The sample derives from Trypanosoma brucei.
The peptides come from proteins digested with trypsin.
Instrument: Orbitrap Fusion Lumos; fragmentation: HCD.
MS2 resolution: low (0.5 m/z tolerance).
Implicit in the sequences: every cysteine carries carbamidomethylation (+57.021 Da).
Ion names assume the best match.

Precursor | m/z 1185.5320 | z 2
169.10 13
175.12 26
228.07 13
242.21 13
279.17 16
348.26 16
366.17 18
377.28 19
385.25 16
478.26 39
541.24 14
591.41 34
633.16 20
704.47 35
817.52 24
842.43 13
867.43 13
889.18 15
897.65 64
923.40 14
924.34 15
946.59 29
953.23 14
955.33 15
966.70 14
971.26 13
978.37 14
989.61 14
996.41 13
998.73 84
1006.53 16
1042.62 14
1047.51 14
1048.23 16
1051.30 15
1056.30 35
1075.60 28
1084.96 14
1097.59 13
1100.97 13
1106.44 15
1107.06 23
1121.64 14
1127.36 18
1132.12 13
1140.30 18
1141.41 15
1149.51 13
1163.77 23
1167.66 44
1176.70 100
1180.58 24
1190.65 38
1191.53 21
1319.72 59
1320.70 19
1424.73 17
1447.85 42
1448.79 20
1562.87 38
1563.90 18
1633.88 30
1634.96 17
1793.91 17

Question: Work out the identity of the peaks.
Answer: {"175.12": "y1", "377.28": "y3", "478.26": "y4", "591.41": "y5", "704.47": "y6", "817.52": "y7", "946.59": "y8", "1075.60": "y9", "1190.65": "y10", "1319.72": "y11", "1447.85": "y12", "1562.87": "y13", "1633.88": "y14", "1793.91": "y15", "897.65": "y15++", "998.73": "y17++", "1056.30": "y18++", "923.40": "b9", "1180.58": "b11", "1097.59": "y19-H2O++", "242.21": "b3-H2O", "1176.70": "precursor-H2O++", "1191.53": "y10 isotope", "1320.70": "y11 isotope", "1448.79": "y12 isotope", "1563.90": "y13 isotope", "1634.96": "y14 isotope"}

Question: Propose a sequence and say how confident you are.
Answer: GTTDSDCADKEDEELLLTAMR
P(correct): 99%

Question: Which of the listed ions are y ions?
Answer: y1, y3, y4, y5, y6, y7, y8, y9, y10, y11, y12, y13, y14, y15, y17 and y18.

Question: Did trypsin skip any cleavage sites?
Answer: After K10; 1 in total.

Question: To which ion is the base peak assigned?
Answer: m/z 1176.70, ion precursor-H2O++, the whole peptide after loss of water.

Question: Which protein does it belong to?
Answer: Uncharacterized protein (Tb10.26.0440, Q389J4), residues 173 to 193.